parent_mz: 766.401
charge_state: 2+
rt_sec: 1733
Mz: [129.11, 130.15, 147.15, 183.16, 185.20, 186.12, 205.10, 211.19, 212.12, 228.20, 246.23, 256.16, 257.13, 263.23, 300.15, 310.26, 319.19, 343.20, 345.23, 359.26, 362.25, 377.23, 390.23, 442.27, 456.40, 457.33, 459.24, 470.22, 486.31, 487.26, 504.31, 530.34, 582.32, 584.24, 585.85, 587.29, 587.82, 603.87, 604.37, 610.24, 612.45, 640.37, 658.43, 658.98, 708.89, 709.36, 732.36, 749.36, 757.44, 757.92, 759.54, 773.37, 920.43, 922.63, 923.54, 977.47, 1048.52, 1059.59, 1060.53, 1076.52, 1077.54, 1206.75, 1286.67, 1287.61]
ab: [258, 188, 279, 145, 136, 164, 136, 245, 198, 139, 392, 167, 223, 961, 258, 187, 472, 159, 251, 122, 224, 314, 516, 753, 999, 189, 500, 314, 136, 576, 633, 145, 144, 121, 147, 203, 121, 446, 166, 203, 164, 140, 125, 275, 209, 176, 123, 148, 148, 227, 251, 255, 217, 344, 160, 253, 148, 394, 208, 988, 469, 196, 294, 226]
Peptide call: DTGAQHYFGVPLVK [confident]
Chemical formula: C71H106N18O20; Matched intensity: 45%; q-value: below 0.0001; Neutral mass: 1530.787 Da; Residues the ladder does not order: G3-A4
Fragment matches: y1-H2O 129.11 | y1 147.15 | y2-H2O 228.20 | y2 246.23 | b3-H2O 256.16 | b4 345.23 | y3 359.26 | y4 456.40 | y4 isotope 457.33 | a6 582.32 | b11++ 587.29 | b6 610.24 | y6 612.45 | y12++ 658.43 | y13++ 708.89 | precursor-H2O++ 757.44 | y7 759.54 | b7 773.37 | b8 920.43 | y8 922.63 | y8 isotope 923.54 | b9 977.47 | a10 1048.52 | y9 1059.59 | y9 isotope 1060.53 | b10 1076.52 | b10 isotope 1077.54 | b12 1286.67 | b12 isotope 1287.61

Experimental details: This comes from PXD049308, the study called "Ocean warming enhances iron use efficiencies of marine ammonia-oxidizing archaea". Organism(s): Nitrosopumilus maritimus SCM1. Conditions of this sample: strain: SCM1; material: whole cells; medium: trace metal clean medium with 1 mM ammonia. Proteolysis: trypsin. The mass spectrometer used for acquisition was Orbitrap Fusion. Expect fragment mass errors of up to 0.5 m/z.